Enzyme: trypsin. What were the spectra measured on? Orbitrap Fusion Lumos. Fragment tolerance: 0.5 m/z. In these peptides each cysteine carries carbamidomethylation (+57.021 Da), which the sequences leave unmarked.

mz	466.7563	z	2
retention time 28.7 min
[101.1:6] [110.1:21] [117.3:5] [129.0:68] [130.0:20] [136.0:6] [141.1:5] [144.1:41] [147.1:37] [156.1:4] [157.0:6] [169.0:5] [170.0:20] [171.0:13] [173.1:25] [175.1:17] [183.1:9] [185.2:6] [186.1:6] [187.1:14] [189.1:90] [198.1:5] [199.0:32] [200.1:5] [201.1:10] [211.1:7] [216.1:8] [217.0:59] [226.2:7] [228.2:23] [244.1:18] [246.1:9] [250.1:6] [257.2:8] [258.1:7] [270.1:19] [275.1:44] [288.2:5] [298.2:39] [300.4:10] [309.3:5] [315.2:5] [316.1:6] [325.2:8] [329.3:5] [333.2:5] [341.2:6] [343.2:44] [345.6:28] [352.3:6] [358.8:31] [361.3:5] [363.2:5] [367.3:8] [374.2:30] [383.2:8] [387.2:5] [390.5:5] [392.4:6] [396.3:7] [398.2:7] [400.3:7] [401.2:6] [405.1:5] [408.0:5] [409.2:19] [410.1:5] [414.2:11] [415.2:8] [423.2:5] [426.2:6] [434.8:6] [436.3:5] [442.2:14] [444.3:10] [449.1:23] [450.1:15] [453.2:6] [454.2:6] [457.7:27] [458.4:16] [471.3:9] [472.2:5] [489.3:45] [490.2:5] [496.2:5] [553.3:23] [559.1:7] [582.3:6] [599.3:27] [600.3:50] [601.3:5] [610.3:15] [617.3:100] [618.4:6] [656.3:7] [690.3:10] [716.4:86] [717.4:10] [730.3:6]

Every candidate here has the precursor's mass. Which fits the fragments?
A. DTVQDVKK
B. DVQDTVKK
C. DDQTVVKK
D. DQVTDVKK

DTVQDVKK, choice A. Totals of matched b and y ions: 13 for A, 7 for B, 7 for C and 10 for D.

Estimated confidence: 99%
Fragment annotation: 129.0 y1-H2O | 147.1 y1 | 189.1 a2 | 199.0 b2-H2O | 217.0 b2 | 257.2 y2-H2O | 275.1 y2 | 288.2 a3 | 298.2 b3-H2O | 316.1 b3 | 358.8 y6(2+) | 374.2 y3 | 409.2 y7(2+) | 426.2 b4-H2O | 444.3 b4 | 457.7 prec-H2O(2+) | 489.3 y4 | 490.2 y4+i | 559.1 b5 | 599.3 y5-H2O | 617.3 y5 | 618.4 y5+i | 716.4 y6 | 717.4 y6+i